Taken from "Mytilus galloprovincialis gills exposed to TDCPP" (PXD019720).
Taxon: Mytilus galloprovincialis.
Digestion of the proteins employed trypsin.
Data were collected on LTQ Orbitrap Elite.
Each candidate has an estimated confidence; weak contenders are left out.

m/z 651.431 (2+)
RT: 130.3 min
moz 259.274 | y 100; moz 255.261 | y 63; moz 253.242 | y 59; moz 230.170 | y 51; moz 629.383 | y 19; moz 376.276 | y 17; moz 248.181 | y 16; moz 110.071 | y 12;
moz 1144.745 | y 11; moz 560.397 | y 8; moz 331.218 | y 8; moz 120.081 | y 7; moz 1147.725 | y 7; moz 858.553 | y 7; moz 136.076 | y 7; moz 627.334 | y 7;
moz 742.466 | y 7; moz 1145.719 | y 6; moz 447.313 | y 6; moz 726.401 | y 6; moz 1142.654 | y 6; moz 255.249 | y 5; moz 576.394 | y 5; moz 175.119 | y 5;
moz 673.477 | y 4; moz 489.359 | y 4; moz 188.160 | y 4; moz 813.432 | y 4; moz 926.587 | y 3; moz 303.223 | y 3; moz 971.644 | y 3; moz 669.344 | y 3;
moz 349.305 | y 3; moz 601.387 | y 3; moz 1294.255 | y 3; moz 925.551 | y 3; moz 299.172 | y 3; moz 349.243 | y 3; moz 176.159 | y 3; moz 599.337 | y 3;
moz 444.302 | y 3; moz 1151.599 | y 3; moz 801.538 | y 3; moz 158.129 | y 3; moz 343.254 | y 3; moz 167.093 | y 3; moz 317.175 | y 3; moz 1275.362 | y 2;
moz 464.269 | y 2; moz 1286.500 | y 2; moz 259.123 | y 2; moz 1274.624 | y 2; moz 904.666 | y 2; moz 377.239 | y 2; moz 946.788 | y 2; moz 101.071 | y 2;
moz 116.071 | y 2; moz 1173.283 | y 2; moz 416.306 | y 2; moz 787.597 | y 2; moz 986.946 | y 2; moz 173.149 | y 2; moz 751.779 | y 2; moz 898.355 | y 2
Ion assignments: 376.276 (y_1) | 447.313 (y_2) | 560.397 (y_3) | 673.477 (y_4) | 801.538 (y_5) | 858.553 (y_6) | 971.644 (y_7) | 331.218 (b_1) | 444.302 (b_2) | 629.383 (b_4) | 742.466 (b_5) | 926.587 (b_7) | 303.223 (a_1) | 416.306 (a_2) | 601.387 (a_4) | 101.071 (imm. Q) | 230.170 (intact tag)
Best candidate: (tmt)-TLGQILAK(tmt)
Confidence: very high, 99%
Elemental formula: C54[13C]8H110N12[15N]2O15; Theoretical neutral mass: 1300.8484 Da; Intensity explained: 27%; Cleavages seen: 7 of 7; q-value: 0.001; Species: Mytilus galloprovincialis